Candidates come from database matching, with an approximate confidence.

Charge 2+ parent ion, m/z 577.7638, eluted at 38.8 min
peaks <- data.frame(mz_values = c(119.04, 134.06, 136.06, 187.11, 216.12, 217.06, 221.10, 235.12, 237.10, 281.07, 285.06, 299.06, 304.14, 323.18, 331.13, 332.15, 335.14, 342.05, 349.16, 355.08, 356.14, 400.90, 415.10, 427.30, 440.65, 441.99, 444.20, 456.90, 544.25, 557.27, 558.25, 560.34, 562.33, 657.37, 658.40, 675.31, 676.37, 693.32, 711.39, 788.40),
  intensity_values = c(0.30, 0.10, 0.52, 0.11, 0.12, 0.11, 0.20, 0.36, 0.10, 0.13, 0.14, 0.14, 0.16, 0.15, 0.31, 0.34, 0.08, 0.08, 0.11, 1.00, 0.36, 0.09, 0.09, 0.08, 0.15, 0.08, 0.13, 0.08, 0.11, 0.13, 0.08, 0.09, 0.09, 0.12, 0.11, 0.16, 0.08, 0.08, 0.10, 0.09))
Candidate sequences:
1. EGYETLLNTD	0.99
Elemental formula: C49H75N11O21; Mass error: -0.7 ppm; Share of listed intensity explained: 37%; Source protein: Xylose isomerase (xylA, B8I1T2); Residues: 192-201; Species: Ruminiclostridium cellulolyticum; Observed mass: 1153.513 Da
Matched peaks: 134.06 -> y1; 235.12 -> y2; 349.16 -> y3; 187.11 -> b2; 693.32 -> b6; 331.13 -> y3-H2O; 444.20 -> y4-H2O; 557.27 -> y5-H2O; 332.15 -> b3-H2O; 562.33 -> b5-H2O; 675.31 -> b6-H2O; 788.40 -> b7-H2O or y7-NH3; 136.06 -> Imm-Y

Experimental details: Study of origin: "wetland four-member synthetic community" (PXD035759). The sample: organism: Ruminiclostridium cellulolyticum + Desulfovibrio vulgaris + Methanospirillum hungatei + Methanosaeta concilii; strain: H10 + Hildenborough + JF-1 + GP6; material: cells (quad-culture cell pellet); medium: modified VM medium with 10 g/L cellulose. Proteolysis: trypsin. Run on LTQ Orbitrap Elite, fragmented with HCD. The fragment scans are low resolution (about ±0.5 m/z).